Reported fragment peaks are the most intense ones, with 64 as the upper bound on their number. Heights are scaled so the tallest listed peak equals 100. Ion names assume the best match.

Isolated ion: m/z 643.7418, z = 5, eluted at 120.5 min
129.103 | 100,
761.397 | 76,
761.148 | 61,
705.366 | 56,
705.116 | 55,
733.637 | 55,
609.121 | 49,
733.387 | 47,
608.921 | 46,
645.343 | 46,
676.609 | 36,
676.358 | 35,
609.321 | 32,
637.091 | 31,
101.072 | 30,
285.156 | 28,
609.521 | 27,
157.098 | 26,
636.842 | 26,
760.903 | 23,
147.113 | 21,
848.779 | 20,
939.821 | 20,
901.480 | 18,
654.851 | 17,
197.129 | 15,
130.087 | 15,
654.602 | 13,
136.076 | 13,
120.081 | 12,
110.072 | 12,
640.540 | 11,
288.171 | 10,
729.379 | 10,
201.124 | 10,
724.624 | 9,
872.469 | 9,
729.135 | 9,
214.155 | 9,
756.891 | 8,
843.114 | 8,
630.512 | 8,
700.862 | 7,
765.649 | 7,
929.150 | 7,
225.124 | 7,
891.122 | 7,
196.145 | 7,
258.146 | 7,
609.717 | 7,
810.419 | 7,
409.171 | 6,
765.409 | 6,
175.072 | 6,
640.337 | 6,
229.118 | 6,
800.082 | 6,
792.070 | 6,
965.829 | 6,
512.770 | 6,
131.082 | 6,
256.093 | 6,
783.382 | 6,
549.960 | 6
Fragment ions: 147.113 [y1 +K]; 549.960 [y14^3]; 792.070 [y20^3]; 872.469 [y23^3 +AGL]; 901.480 [y24^3 +S]; 939.821 [y25^3 +D]; 157.098 [b2 +GV]; 285.156 [b3 +Q]; 848.779 [b23^3]; 130.087 [y1-17]; 258.146 [y2-17]; 129.103 [a2]; 640.337 [p-17^5]; 101.072 [imm Q]; 110.072 [imm H]; 640.540 [p-17^5 13C]
Best candidate: GVQLDSAGLERLAQEEAQHRARQAEPVQK (fairly high, 90%)
Modifications: none; Molecular formula: C134H224N46O46; Monoisotopic mass: 3213.6603 Da; Cleavages seen: 9 of 28; Species: Homo sapiens; Precursor neutral mass: 3213.673 Da

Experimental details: The origin of the sample is Homo sapiens. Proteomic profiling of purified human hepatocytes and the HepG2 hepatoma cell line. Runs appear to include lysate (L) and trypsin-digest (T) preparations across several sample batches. Conditions of this sample: method: Q Exactive, LC-MS/MS. The enzyme used for digestion was trypsin. The peptide ions were fragmented by HCD.